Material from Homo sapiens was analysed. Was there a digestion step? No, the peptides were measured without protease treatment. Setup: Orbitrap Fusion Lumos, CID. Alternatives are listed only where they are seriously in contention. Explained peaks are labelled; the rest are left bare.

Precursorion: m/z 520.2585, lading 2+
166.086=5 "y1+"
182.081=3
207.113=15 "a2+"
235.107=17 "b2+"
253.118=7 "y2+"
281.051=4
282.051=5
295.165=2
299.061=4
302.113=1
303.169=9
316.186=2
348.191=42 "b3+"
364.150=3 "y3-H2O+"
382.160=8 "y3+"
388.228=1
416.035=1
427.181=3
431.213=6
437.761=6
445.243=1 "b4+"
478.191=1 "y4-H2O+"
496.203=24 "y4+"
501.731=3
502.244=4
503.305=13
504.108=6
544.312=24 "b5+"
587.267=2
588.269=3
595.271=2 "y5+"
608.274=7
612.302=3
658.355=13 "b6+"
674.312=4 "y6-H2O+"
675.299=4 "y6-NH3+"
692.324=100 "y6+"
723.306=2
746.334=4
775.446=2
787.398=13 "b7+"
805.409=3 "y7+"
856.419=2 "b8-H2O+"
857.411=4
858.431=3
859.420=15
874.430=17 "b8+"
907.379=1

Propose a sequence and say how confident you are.
AYLPVNESF
Reliability: firm

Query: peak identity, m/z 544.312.
m/z 544.312 corresponds to b5+, i.e. the first 5 residues (AYLPV), charge 1+.

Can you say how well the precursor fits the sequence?
The calculated value is m/z 520.2584, and the resulting error is +0.2 ppm.

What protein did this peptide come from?
Elongation factor 2 (EEF2, P13639), residues 786 to 794.

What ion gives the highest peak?
m/z 692.324 is due to y6+, that is, the last 6 residues (PVNESF), charge 1+.